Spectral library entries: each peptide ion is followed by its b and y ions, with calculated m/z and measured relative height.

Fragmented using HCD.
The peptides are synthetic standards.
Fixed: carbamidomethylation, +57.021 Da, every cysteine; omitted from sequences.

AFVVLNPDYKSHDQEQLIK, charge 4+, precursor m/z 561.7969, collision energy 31
[
147.113 90 <y1>
219.113 460 <b2>
260.197 80 <y2>
318.181 120 <b3>
373.281 40 <y3>
417.250 20 <b4>
501.340 40 <y4>
505.767 20 <y8(2+)>
534.270 300 <y13(3+)>
549.283 30 <y9(2+)>
572.285 70 <y14(3+)>
613.330 30 <y10(2+)>
630.382 20 <y5>
643.002 30 <y16(3+)>
676.025 20 <y17(3+)>
694.862 220 <y11(2+)>
741.429 20 <b7>
752.376 100 <y12(2+)>
758.441 80 <y6>
800.902 999 <y13(2+)>
857.923 370 <y14(2+)>
873.468 70 <y7>
914.465 270 <y15(2+)>
964.000 60 <y16(2+)>
1010.527 60 <y8>
1097.559 120 <y9>
1225.654 30 <y10>
1388.717 20 <y11>
]

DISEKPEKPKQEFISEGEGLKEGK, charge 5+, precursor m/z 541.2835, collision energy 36
[
147.113 280 <y1>
204.134 909 <y2>
229.118 689 <b2>
231.140 40 <y4(2+)>
287.682 70 <y5(2+)>
316.150 70 <b3>
316.192 519 <y6(2+)>
333.177 440 <y3>
345.177 190 <y10(3+)>
380.714 90 <y7(2+)>
382.872 10 <y11(3+)>
409.224 759 <y8(2+)>
445.193 30 <b4>
461.272 559 <y4>
473.746 210 <y9(2+)>
517.262 999 <y10(2+)>
557.298 120 <b14(3+)>
560.293 10 <y15(3+)>
573.804 200 <y11(2+)>
574.356 80 <y5>
586.309 20 <b15(3+)>
592.644 60 <y16(3+)>
629.323 20 <b16(3+)>
631.377 709 <y6>
635.342 70 <y17(3+)>
647.338 110 <y12(2+)>
678.357 20 <y18(3+)>
705.367 140 <b12(2+)>
710.707 460 <y19(3+)>
711.859 30 <y13(2+)>
753.406 110 <y20(3+)>
760.420 150 <y7>
775.888 20 <y14(2+)>
778.901 170 <b13(2+)>
817.441 629 <y8>
839.936 30 <y15(2+)>
888.462 140 <y16(2+)>
943.481 30 <b16(2+)>
946.484 140 <y9>
952.510 40 <y17(2+)>
1017.031 20 <y18(2+)>
1033.516 330 <y10>
1065.557 20 <y19(2+)>
1146.600 40 <y11>
]

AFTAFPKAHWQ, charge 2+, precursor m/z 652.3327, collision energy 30
[
147.076 320 <y1>
219.113 370 <b2>
320.160 360 <b3>
333.156 210 <y2>
383.703 100 <y6(2+)>
391.198 180 <b4>
457.238 150 <y7(2+)>
470.215 160 <y3>
486.259 50 <b9(2+)>
492.756 60 <y8(2+)>
538.266 50 <b5>
541.252 90 <y4>
543.280 220 <y9(2+)>
579.298 60 <b10(2+)>
616.814 90 <y10(2+)>
669.347 60 <y5>
766.399 999 <y6>
834.451 40 <b8>
913.468 300 <y7>
971.510 200 <b9>
984.505 180 <y8>
1085.553 210 <y9>
1157.589 40 <b10>
]

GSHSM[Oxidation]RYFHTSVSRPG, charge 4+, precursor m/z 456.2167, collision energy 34
[
145.061 110 <b2>
173.092 280 <y2>
258.150 20 <y5(2+)>
282.120 100 <b3>
329.193 60 <y3>
336.648 30 <b6(2+)>
352.190 10 <y7(2+)>
369.152 20 <b4>
373.831 80 <b9(3+)>
407.514 20 <b10(3+)>
416.225 999 <y4>
418.179 50 <b7(2+)>
485.238 40 <y12(3+)>
491.714 80 <b8(2+)>
514.249 220 <y13(3+)>
515.294 789 <y5>
559.935 50 <y14(3+)>
560.243 110 <b9(2+)>
602.326 929 <y6>
703.373 250 <y7>
770.870 20 <y13(2+)>
840.432 20 <y8>
982.420 40 <b8>
]

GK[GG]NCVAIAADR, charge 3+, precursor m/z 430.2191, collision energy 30
[
175.119 310 <y1>
207.608 10 <b3(2+)>
216.614 20 <y4(2+)>
273.156 40 <y5(2+)>
287.624 60 <b4(2+)>
290.146 50 <y2>
300.167 70 <b2>
337.158 20 <b5(2+)>
361.183 290 <y3>
414.210 80 <b3>
432.220 999 <y4>
545.304 699 <y5>
574.240 230 <b4>
616.341 799 <y6>
673.309 90 <b5>
744.346 190 <b6>
857.430 10 <b7>
]

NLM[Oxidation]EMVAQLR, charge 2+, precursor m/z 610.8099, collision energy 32
[
175.119 150 <y1>
228.134 220 <b2>
288.203 100 <y2>
375.170 170 <b3>
416.262 140 <y3>
487.299 649 <y4>
497.246 110 <y8(2+)>
504.212 110 <b4>
553.788 30 <y9(2+)>
586.367 629 <y5>
635.253 30 <b5>
717.408 629 <y6>
846.450 999 <y7>
993.486 559 <y8>
]